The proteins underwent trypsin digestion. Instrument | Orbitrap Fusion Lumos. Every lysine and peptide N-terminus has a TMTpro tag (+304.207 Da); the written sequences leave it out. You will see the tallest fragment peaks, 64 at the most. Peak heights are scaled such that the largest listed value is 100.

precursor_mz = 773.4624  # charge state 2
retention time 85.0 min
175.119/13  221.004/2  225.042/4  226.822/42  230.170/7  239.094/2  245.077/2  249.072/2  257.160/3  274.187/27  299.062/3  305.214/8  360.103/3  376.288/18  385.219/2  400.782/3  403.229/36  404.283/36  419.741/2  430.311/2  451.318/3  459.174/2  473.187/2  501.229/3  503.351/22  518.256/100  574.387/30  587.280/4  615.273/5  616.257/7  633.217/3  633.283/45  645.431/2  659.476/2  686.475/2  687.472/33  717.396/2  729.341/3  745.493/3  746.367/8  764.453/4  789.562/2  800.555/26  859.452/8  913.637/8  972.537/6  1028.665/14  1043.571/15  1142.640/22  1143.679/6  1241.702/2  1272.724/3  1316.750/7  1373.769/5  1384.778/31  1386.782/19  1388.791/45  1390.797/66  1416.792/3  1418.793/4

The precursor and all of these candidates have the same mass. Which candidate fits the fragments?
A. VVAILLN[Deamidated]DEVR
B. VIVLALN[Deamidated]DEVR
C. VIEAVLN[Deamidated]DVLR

Candidate A, VVAILLN[Deamidated]DEVR. Count of matched b and y ions: 18 for A, 13 for B and 3 for C.

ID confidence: 0.99
Fragment ions: 175.119 y(1), 245.077 int. DE, 257.160 y(2)-NH3, 274.187 y(2), 305.214 tag ion, 360.103 int. N[Deamidated]DE, 376.288 a(1), 385.219 y(3)-H2O, 403.229 y(3), 404.283 b(1), 459.174 int. N[Deamidated]DEV, 473.187 int. LN[Deamidated]DE, 501.229 y(4)-NH3, 503.351 b(2), 518.256 y(4), 574.387 b(3), 615.273 y(5)-H2O, 616.257 y(5)-NH3, 633.283 y(5), 659.476 a(4), 687.472 b(4), 729.341 y(6)-NH3, 746.367 y(6), 764.453 parent-H2O²⁺, 800.555 b(5), 859.452 y(7), 913.637 b(6), 972.537 y(8), 1028.665 b(7), 1043.571 y(9), 1142.640 y(10), 1272.724 b(9)